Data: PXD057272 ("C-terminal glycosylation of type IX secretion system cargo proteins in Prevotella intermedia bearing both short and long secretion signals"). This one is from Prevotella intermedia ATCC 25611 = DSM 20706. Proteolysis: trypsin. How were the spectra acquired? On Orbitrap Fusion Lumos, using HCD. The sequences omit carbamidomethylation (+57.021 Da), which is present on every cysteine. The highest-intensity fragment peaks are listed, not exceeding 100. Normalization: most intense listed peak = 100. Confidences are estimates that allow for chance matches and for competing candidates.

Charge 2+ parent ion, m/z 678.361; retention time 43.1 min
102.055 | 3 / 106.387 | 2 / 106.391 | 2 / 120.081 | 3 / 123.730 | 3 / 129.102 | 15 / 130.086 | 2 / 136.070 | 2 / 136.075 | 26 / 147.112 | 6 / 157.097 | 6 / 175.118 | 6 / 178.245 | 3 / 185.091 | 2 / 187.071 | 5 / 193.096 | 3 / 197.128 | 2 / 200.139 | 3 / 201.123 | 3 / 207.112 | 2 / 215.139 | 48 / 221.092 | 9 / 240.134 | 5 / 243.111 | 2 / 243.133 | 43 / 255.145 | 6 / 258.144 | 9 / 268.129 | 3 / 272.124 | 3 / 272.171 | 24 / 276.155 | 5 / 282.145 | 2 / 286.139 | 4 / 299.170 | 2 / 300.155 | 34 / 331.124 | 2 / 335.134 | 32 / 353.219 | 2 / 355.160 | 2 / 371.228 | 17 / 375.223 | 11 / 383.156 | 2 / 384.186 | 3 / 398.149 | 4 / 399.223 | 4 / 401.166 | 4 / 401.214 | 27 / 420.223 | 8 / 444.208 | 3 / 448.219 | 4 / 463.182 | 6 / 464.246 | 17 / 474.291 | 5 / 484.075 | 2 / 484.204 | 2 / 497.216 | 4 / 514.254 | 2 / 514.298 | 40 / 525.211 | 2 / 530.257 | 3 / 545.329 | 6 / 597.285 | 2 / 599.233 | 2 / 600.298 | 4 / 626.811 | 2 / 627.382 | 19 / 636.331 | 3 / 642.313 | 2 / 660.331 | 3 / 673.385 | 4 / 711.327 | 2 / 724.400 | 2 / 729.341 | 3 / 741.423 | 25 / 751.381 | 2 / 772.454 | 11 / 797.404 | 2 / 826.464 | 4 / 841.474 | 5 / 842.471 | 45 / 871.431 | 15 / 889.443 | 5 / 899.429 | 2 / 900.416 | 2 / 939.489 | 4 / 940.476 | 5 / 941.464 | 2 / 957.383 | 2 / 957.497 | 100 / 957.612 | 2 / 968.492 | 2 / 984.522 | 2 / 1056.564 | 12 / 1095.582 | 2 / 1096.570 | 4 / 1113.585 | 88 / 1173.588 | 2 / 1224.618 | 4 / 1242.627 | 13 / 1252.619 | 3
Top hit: unidentified
Precursor neutral mass: 1354.707 Da